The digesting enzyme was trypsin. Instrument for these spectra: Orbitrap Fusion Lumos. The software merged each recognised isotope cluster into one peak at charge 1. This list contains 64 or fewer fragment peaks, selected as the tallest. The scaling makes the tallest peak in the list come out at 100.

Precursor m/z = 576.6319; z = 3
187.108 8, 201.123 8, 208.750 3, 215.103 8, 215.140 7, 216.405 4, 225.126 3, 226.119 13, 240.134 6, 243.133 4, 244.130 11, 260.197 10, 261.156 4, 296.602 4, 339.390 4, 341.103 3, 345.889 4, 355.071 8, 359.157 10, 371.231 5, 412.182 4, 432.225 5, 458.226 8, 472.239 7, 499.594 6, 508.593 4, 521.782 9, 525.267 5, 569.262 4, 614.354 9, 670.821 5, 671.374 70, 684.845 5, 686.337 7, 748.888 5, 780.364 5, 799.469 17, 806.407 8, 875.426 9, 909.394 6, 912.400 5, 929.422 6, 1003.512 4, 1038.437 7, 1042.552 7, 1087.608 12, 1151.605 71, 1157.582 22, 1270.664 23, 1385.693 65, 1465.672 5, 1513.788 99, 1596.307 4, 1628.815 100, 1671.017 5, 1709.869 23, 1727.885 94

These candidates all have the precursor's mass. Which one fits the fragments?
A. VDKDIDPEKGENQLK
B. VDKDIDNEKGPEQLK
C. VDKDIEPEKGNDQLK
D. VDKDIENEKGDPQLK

Candidate B. b and y ions that find a matching peak: 12 for A, 16 for B, 9 for C and 9 for D.

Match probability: 99%
What each peak is: y14 = 1628.815; y13 = 1513.788; prec = 1727.885; y6 = 671.374; y12 = 1385.693; y11 = 1270.664; y10 = 1157.582; y7 = 799.469; internal DK = 244.130; y2 = 260.197; internal DKD = 359.157; y9 2+ = 521.782; y5 = 614.354; a2 = 187.108; b4 = 458.226; b2 = 215.103; b6 = 686.337; internal DKDI = 472.239; y9 = 1042.552; b8 = 929.422; y13-NH3 2+ = 748.888; b12 2+ = 670.821; y3-NH3 = 371.231; b8-NH3 = 912.400; internal GPEQ = 412.182